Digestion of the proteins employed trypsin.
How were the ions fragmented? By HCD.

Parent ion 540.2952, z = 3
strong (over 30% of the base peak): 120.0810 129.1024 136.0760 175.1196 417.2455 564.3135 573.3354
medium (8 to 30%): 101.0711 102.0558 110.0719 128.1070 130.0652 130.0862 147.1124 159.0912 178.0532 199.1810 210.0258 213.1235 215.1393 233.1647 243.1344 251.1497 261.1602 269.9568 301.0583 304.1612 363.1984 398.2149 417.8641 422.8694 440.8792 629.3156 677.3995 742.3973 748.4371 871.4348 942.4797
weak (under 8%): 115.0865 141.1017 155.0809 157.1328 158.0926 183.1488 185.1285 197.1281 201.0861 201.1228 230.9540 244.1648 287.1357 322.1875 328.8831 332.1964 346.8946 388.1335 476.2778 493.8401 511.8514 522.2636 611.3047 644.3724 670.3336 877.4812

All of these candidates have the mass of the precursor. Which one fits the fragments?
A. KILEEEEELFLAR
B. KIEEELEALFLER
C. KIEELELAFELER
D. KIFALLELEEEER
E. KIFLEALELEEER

Candidate B. Matched b and y ions by option: 5 for A, 11 for B, 5 for C, 2 for D and 2 for E.

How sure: secure, 99%
Explained peaks:
y1 +R 175.1196
y2 +E 304.1612
y3 +L 417.2455
y4 +F 564.3135
y5 +L 677.3995
y6 +A 748.4371
y7 +E 877.4812
b5 629.3156
b6 +L 742.3973
b7 +E 871.4348
b8 +A 942.4797
y1-NH3 158.0926
y2-NH3 287.1357
b5-H2O 611.3047
AL-CO internal 157.1328
AL internal 185.1285
EA internal 201.0861
IE-CO internal 215.1393
LF-CO internal 233.1647
IE internal 243.1344
LF internal 261.1602
ALF internal 332.1964
EEE internal 388.1335
Imm-E 102.0558
Imm-F 120.0810